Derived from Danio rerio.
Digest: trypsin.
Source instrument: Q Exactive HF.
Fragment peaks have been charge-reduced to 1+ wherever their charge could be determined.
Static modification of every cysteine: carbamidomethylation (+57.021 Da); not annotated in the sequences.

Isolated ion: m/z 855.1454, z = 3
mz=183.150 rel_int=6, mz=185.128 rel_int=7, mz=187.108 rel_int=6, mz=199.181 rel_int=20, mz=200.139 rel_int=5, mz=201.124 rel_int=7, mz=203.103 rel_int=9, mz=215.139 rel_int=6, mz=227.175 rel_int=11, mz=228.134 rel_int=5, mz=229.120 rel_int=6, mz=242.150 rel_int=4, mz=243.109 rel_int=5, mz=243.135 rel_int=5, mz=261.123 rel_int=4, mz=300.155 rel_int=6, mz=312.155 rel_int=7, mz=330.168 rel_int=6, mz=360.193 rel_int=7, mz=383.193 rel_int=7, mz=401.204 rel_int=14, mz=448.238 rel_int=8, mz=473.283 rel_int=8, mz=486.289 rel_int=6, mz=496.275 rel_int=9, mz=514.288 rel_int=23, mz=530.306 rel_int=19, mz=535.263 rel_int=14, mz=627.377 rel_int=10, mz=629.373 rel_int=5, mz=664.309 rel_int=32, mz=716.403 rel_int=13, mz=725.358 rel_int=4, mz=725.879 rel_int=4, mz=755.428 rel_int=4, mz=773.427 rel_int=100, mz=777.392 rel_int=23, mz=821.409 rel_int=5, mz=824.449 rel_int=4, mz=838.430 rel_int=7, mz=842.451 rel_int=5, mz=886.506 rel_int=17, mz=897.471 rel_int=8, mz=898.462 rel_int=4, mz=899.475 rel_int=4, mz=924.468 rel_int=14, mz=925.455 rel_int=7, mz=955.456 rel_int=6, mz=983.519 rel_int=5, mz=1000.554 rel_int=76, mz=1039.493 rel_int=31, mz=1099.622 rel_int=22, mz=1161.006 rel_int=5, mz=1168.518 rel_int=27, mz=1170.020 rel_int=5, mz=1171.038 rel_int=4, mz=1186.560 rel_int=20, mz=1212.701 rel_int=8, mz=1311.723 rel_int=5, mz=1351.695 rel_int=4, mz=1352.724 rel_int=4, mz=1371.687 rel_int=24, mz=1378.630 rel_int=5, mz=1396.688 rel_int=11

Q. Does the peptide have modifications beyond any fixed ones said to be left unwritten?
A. None.

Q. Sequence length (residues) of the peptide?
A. Its length is 25 residues.

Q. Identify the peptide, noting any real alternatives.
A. ALDTLIQSGPINQLVNIGSVGQGLR
How sure: confident

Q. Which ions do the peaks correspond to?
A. {"b2+": 185.13, "internal-SV": 187.11, "internal-LI-CO": 199.18, "internal-IN-CO": 200.14, "internal-LD-CO": 201.12, "internal-TL": 215.14, "internal-LI": 227.18, "internal-IN": 228.13, "internal-LD": 229.12, "internal-IQ": 242.15, "internal-NQ": 243.11, "b3+": 300.16, "internal-LDT-H2O": 312.16, "internal-LDT": 330.17, "b4-H2O+": 383.19, "b4+": 401.20, "y4+": 473.28, "a5+": 486.29, "b5-H2O+": 496.28, "b5+": 514.29, "y5+": 530.31, "b6+": 627.38, "y6+": 629.37, "y7+": 716.40, "b7+": 755.43, "y8+": 773.43, "b8-H2O+": 824.45, "b8+": 842.45, "y9+": 886.51, "b9+": 899.48, "y10-NH3+": 983.52, "y10+": 1000.55, "y11+": 1099.62, "y12+": 1212.70}

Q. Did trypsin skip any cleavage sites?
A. Count: 0.

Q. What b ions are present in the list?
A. b2, b3, b4, b5, b6, b7, b8 and b9.